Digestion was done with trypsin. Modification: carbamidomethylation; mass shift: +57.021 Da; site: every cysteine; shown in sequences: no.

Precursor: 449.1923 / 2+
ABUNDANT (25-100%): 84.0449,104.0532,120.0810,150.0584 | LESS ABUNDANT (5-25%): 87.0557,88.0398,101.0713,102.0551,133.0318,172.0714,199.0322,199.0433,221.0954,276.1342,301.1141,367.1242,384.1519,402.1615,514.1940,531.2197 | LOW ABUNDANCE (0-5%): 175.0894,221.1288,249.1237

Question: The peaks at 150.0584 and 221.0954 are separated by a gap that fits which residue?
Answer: The interval measures 71.0370 and matches alanine (A), residue mass 71.0371.

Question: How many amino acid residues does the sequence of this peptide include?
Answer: Residue count: 8.

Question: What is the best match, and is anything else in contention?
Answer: NGETFQAM (confidence 99%)

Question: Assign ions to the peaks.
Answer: {"150.0584": "y1", "221.0954": "y2", "172.0714": "b2", "301.1141": "b3", "402.1615": "b4", "384.1519": "b4-H2O", "531.2197": "b5-H2O", "87.0557": "a1", "221.1288": "TF-CO internal", "249.1237": "TF internal", "276.1342": "FQ internal", "84.0449": "imm(E-H2O)", "101.0713": "imm(Q)", "102.0551": "imm(E)", "104.0532": "imm(M)", "120.0810": "imm(F)"}